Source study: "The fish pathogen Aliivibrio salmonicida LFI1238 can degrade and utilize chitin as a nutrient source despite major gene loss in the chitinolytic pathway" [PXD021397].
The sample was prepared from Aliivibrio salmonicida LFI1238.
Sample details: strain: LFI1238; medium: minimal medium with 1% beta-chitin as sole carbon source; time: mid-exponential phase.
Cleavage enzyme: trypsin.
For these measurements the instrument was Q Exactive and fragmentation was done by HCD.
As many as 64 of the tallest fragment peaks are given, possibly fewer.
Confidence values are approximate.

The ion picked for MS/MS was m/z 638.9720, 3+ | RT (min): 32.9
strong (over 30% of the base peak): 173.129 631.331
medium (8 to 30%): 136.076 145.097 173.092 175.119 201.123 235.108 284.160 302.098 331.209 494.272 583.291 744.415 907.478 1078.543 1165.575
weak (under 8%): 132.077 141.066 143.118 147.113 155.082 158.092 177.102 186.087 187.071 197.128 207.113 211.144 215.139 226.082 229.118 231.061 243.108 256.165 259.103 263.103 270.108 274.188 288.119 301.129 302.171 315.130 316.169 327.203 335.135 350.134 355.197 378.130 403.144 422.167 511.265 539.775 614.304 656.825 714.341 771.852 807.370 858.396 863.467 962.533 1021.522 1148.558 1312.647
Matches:
  SLTADDFSGNYIHYGVR [99%]
Mods: none; Molecular formula: C85H123N23O28; Calculated monoisotopic mass: 1913.8908 Da; Precursor error: +1.8 ppm; Backbone bonds with an ion: 15 of 16; Source protein: Transketolase (tktA, B6EMW0); Residues: 395-411; Residues whose order the peaks leave open: S1-L2
Fragment annotation:
- a(2), 173.129
- y(5), 631.331
- b(2), 201.123
- y(4), 494.272
- y(10), 1165.575
- y(3), 331.209
- y(6), 744.415
- y(9), 1078.543
- int. TA-CO, 145.097
- y(1), 175.119
- int. TA, 173.092
- y(7), 907.478
- b(3)-H2O, 284.160
- y(10)++, 583.291
- Y immonium, 136.076
- int. FS, 235.108
- int. ADD, 302.098
- b(3), 302.171
- int. TAD, 288.119
- y(13)++, 771.852
- y(11)++, 656.825
- y(5)++, 316.169
- y(9)++, 539.775
- y(8), 1021.522
- int. DD, 231.061
- y(1)-NH3, 158.092
- y(12)++, 714.341
- y(14)++, 807.370
- y(11), 1312.647
- int. LT, 215.139
- int. TADD, 403.144
- int. LT-H2O, 197.128
- b(4)-H2O, 355.197
- int. AD, 187.071
- int. FS-CO, 207.113
- int. HY, 301.129
- int. SGN, 259.103
- y(8)++, 511.265
- int. SGNY, 422.167
- int. GNY, 335.135
- y(5)-NH3, 614.304
- y(10)-NH3, 1148.558
- int. DF, 263.103
- int. TAD-H2O, 270.108
- int. DFS, 350.134
- int. DDF, 378.130
- int. TA-H2O, 155.082
- y(2), 274.188